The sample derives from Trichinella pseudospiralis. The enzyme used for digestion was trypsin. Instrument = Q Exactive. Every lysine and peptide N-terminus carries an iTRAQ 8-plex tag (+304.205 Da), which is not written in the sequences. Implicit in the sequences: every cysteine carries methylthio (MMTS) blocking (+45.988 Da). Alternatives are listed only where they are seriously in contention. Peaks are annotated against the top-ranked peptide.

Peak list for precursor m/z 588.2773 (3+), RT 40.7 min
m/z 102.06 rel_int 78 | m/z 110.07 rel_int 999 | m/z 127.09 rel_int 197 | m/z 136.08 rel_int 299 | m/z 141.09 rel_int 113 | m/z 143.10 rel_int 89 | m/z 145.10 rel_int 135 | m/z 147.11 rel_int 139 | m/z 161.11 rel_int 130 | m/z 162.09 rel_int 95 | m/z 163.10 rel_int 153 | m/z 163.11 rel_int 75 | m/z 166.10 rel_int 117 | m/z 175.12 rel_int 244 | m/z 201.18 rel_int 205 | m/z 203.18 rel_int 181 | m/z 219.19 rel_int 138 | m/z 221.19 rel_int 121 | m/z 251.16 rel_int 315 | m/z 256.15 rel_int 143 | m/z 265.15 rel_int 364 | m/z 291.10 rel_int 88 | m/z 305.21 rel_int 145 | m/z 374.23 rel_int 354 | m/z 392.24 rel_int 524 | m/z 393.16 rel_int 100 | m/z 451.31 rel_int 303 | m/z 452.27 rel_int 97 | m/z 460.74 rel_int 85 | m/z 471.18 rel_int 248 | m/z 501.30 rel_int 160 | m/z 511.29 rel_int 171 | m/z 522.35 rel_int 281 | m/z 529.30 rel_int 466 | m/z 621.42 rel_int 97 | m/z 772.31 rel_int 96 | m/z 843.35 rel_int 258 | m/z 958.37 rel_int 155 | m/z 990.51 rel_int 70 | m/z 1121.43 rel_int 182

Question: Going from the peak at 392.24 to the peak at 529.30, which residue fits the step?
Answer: The gap amounts to 137.06; the matching residue is histidine (H) at residue mass 137.06.

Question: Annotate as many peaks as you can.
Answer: {"175.12": "y1", "471.18": "y3", "772.31": "y6", "843.35": "y7", "958.37": "y8", "1121.43": "y9", "392.24": "b1", "529.30": "b2", "265.15": "b2²⁺", "460.74": "b5²⁺", "511.29": "b2-H2O", "256.15": "b2-H2O²⁺", "501.30": "a2", "110.07": "imm(H)", "136.08": "imm(Y)"}

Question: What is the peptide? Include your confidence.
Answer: SHIYDASVDCFR
Match confidence: secure

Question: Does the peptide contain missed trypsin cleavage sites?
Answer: There are none.

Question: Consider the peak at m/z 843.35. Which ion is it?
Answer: m/z 843.35 is identified as y7, representing the last 7 residues (ASVDCFR), charge 1+.

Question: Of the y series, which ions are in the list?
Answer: y1, y3, y6, y7, y8 and y9.